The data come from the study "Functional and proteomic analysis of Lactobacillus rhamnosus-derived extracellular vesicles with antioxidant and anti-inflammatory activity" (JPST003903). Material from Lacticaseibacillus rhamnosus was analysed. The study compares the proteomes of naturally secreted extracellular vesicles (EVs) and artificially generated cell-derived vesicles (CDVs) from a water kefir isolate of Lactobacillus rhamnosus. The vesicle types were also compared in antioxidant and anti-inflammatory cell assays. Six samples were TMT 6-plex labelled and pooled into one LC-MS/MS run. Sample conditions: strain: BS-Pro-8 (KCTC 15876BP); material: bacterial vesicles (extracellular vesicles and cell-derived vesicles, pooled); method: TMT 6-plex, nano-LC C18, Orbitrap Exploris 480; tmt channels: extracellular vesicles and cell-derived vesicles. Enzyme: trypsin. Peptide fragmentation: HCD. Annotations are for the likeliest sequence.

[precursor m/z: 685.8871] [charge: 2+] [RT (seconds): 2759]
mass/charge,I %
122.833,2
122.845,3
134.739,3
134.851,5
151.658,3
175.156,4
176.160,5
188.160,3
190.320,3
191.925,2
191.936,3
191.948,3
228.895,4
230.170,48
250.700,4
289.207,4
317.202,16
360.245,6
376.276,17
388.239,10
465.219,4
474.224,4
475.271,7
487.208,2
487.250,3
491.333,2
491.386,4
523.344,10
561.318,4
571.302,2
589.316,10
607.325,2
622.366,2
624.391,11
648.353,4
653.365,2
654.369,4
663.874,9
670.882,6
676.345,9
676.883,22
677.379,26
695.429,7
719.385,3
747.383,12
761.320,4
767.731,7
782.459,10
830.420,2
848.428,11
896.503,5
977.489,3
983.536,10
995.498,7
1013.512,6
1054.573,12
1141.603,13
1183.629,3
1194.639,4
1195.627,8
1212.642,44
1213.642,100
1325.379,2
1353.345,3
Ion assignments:
y1 376.276
y2 523.344
y3 624.391
y4 695.429
y5 782.459
y6 896.503
y7 983.536
y8 1054.573
b1 317.202
b2 388.239
b3 475.271
b4 589.316
b5 676.345
b6 747.383
b7 848.428
b8 995.498
b4-H2O 571.302
b7-H2O 830.420
b8-H2O 977.489
a1 289.207
a2 360.245
a4 561.318
a5 648.353
a6 719.385
parent-H2O^2+ 676.883
parent-NH3^2+ 677.379
tag ion 230.170
Putative peptide: (tmt)-SASNSATFK(tmt)
Posterior probability: 99%
Other possibilities: none close
Elemental formula: C54[13C]8H101N13[15N]2O19; Explained intensity: 50%; Bond coverage: 8 of 8; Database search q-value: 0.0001; Measured neutral mass: 1369.760 Da